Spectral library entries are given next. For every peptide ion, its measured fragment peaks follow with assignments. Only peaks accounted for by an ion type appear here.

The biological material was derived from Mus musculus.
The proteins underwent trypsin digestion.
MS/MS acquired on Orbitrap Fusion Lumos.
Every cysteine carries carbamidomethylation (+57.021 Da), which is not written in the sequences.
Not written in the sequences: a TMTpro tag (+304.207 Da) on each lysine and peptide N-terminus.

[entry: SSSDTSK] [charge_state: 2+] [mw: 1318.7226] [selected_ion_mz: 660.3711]
#m/z	norm. int.	ion
305.217	70	tag ion
392.249	49	b1
451.325	53	y1
479.282	23	b2
538.355	60	y2
566.314	29	b3
639.405	63	y3
651.365	21	precursor-H2O++
681.347	100	b4
782.391	37	b5
851.417	17	b6-H2O
//
Certainty: 99%

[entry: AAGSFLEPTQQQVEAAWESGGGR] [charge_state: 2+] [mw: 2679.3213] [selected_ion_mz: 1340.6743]
#m/z	norm. int.	ion
348.259	38	a1
376.254	100	b1
433.216	59	y5
447.290	46	b2
504.313	44	b3
591.343	50	b4
738.417	53	b5
748.343	36	y7
819.375	26	y8
851.502	38	b6
890.414	50	y9
980.541	72	b7
1700.824	32	y16
//
Certainty: 99%

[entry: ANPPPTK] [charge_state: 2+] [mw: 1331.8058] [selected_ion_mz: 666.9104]
#m/z	norm. int.	ion
167.119	4	internal-PP-CO
195.115	6	internal-PP
305.216	27	tag ion
348.258	18	a1
373.741	20	y4++
376.254	45	b1
422.266	5	y5++
451.327	17	y1
462.301	14	a2
479.281	11	y6++
490.296	85	b2
552.371	7	y2
587.352	23	b3
649.421	62	y3
746.477	95	y4
843.530	100	y5
957.557	5	y6
//
Certainty: 98%

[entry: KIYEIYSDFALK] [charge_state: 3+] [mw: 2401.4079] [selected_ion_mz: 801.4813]
#m/z	norm. int.	ion
120.081	20	immonium F
136.077	18	immonium Y
305.215	35	tag ion
369.266	17	b1++
425.808	13	b2++
451.322	77	y1
507.338	19	b3++
564.407	37	y2
571.859	100	b4++
628.403	49	b5++
635.445	28	y3
709.930	20	b6++
737.522	16	b1
782.514	24	y4
810.966	66	b8++
920.008	10	b10++
984.569	16	y6
1142.715	20	b4
1147.640	13	y7
//
Certainty: 99%

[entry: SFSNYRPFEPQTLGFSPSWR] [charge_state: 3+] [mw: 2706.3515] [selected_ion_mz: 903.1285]
#m/z	norm. int.	ion
101.071	15	immonium Q
112.088	15	immonium R-NH3
120.081	42	immonium F
136.076	35	immonium Y
158.093	20	y1-NH3
159.092	46	immonium W
175.120	81	y1
185.092	14	internal-SP
217.135	16	internal-PF-CO
226.121	16	internal-PQ
245.131	16	internal-PF
274.121	13	internal-SW
305.217	42	tag ion
344.175	18	y2-NH3
361.202	18	y2
374.174	15	internal-PFE
392.250	19	b1
528.260	50	y4-NH3
530.284	17	b6++
545.288	27	y4
615.291	12	y5-NH3
632.315	16	y5
716.864	31	b9++
740.395	30	b4
829.422	19	b11++
836.404	35	y7
949.493	21	y8
965.000	25	b14++
1042.536	17	b6-NH3
1050.548	23	y9
1258.618	17	y11-NH3
1275.658	100	y11
//
Certainty: 99%